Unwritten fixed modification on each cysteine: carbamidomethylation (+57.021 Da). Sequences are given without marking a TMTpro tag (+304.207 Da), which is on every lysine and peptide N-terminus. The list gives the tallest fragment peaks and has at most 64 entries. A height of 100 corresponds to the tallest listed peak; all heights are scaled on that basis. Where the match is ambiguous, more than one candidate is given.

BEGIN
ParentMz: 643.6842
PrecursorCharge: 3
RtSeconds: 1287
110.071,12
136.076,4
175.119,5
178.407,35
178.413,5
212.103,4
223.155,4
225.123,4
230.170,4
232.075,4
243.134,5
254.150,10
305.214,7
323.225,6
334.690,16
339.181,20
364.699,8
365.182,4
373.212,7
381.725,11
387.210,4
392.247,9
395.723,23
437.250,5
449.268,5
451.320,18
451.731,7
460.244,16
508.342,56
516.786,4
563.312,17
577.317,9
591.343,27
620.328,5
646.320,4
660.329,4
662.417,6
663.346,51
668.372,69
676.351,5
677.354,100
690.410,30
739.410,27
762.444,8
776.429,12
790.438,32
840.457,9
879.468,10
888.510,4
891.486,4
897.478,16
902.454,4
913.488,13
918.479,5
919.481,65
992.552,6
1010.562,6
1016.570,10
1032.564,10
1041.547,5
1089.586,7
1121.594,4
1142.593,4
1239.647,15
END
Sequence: SGNNIELGTACGK
Chance of being right: 0.99
Theoretical neutral mass: 1928.0283 Da; Error: +1.3 ppm; Precursor neutral mass: 1928.031 Da; Termini: one end was not made by the enzyme; Order taken from the database: none
Peak assignments: b4 = 677.354, y3 = 668.372, b6 = 919.481, y2 = 508.342, b5 = 790.438, y4 = 739.410, y1 = 451.320, b3 = 563.312, y6 = 897.478, y3(2+) = 334.690, b7 = 1032.564, y6-H2O = 879.468, y5 = 840.457, b1 = 392.247, a5 = 762.444, cleaved tag = 305.214, b8 = 1089.586, y7 = 1010.562, y7-H2O = 992.552, b2 = 449.268, internal IE = 243.134, a6 = 891.486, b6-NH3 = 902.454, y8-H2O = 1121.594, b4-NH3 = 660.329, internal IE-H2O = 225.123, internal AC = 232.075

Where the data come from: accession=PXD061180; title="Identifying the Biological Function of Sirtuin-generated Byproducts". Sample source (organism): Homo sapiens. Sample conditions: strain: HCT116; material: cell lysate; extract: soluble fraction after 48-58 °C heat gradient; multiplexed treatments: water control, O-acetyl-ADP-ribose, ADP-ribose, nicotinamide, NAD, AMP (1 mM each). For digestion, trypsin was used. The spectra come from Orbitrap Fusion Lumos, and fragmentation was by HCD.